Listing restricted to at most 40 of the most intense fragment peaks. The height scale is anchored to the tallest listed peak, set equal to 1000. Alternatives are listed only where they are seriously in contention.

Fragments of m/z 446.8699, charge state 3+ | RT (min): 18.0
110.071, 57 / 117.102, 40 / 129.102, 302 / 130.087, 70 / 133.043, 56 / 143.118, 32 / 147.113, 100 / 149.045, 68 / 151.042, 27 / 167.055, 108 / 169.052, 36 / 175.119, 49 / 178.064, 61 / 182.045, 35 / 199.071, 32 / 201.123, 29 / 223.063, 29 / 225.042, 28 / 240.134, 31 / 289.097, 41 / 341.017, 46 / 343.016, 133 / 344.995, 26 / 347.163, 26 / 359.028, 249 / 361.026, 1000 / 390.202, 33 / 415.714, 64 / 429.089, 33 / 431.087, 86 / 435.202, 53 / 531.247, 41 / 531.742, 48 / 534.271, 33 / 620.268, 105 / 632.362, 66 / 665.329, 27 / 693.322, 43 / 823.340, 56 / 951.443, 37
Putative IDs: {"VC[Carbamidomethyl]QKC[Carbamidomethyl]EVC[Carbamidomethyl]QK": "confident"}
Theoretical neutral mass: 1337.5890 Da
Matched intensity: 26%
Bond coverage: 6 of 9
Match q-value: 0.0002
Protein's organism: Mus musculus
Fragment annotation:
110.071, 57 (?) / 117.102, 40 (?) / 129.102, 302 (y1-H2O+) / 130.087, 70 (y1-NH3+) / 133.043, 56 (imm C(cam)) / 143.118, 32 (?) / 147.113, 100 (y1+) / 149.045, 68 (?) / 151.042, 27 (?) / 167.055, 108 (?) / 169.052, 36 (?) / 175.119, 49 (?) / 178.064, 61 (?) / 182.045, 35 (?) / 199.071, 32 (?) / 201.123, 29 (?) / 223.063, 29 (?) / 225.042, 28 (?) / 240.134, 31 (?) / 289.097, 41 (?) / 341.017, 46 (?) / 343.016, 133 (?) / 344.995, 26 (?) / 347.163, 26 (?) / 359.028, 249 (?) / 361.026, 1000 (?) / 390.202, 33 (?) / 415.714, 64 (?) / 429.089, 33 (?) / 431.087, 86 (?) / 435.202, 53 (y3+) / 531.247, 41 (y8-H2O++) / 531.742, 48 (y8-NH3++) / 534.271, 33 (y4+) / 620.268, 105 (y9++) / 632.362, 66 (?) / 665.329, 27 (?) / 693.322, 43 (?) / 823.340, 56 (y6+) / 951.443, 37 (y7+)

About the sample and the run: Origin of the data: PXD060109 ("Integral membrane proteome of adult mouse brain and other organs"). Organism: Mus musculus. The protease here was trypsin.